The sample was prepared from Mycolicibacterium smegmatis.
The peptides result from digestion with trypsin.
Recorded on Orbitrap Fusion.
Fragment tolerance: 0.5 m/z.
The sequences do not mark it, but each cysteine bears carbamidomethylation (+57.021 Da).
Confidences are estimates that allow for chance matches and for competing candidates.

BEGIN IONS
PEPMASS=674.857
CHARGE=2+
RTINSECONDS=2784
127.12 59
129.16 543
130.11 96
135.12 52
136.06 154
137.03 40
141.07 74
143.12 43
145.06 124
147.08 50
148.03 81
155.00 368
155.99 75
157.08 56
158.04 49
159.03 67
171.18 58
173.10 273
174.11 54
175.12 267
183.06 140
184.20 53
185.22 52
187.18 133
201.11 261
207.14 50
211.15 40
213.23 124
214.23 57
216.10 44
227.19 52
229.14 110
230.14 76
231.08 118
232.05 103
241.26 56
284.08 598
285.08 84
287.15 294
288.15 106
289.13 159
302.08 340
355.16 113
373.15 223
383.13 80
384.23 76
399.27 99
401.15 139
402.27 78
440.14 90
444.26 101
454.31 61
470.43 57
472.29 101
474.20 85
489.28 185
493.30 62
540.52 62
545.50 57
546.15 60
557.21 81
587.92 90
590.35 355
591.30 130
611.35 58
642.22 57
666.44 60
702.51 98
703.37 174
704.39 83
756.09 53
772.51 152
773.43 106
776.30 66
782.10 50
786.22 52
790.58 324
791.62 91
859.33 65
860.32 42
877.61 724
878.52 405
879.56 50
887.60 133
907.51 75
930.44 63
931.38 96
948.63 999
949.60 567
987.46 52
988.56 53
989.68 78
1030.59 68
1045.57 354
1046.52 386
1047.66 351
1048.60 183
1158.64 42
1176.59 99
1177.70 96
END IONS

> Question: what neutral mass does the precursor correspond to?
The value is 1347.699 Da, the product of (m/z − 1.00728) and 2.

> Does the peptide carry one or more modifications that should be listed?
None to report.

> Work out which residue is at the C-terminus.
Arginine, i.e. R.

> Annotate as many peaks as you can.
175.12 → y1
289.13 → y3
402.27 → y4
489.28 → y5
590.35 → y6
703.37 → y7
790.58 → y8
877.61 → y9
948.63 → y10
1176.59 → y12
173.10 → b2
302.08 → b3
401.15 → b4
472.29 → b5
1030.59 → y11-NH3
1158.64 → y12-H2O
155.00 → b2-H2O
284.08 → b3-H2O
383.13 → b4-H2O
454.31 → b5-H2O
145.06 → a2
373.15 → a4
444.26 → a5
591.30 → y6 M+1
704.39 → y7 M+1
791.62 → y8 M+1
878.52 → y9 M+1
949.60 → y10 M+1

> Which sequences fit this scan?
ATEVASSITSLGGR - high

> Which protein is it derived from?
Short-chain dehydrogenase/reductase SDR (MSMEI_2476, I7G8P9), residues 42 to 55.